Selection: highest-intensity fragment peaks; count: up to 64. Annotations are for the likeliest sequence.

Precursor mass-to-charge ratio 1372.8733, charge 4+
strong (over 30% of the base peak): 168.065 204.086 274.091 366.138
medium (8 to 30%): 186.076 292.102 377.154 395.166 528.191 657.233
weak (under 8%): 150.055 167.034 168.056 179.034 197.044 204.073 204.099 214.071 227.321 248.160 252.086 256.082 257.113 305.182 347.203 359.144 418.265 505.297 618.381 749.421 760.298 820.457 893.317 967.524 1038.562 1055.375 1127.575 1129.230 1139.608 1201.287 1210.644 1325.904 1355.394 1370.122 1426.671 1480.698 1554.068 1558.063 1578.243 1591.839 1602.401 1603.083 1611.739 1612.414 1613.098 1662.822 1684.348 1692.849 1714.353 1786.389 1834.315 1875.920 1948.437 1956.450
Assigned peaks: 248.160 is y2, 305.182 is y3, 418.265 is y4, 505.297 is y5, 618.381 is y6, 749.421 is y7, 820.457 is y8, 967.524 is y9, 1038.562 is y10, 1139.608 is y11, 1210.644 is y12, 168.065 is HexNAc-2H2O oxonium, 186.076 is HexNAc-H2O oxonium, 204.086 is HexNAc oxonium, 366.138 is HexHexNAc oxonium, 528.191 is Hex2HexNAc oxonium, 1692.849 is Y1^2, 1956.450 is Y4^2
Proposed sequence: QLAHQSNSTNIFFSPVSIATAFAMLSLGTK, glycosylated (about 2305 Da of glycan, composition uncertain), taking the precursor as the M+2 isotope peak, strong
Neutral mass: 5487.464 Da

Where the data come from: Experimental condition: material: plasma. The peptides result from digestion with trypsin. The spectra were recorded with HCD fragmentation.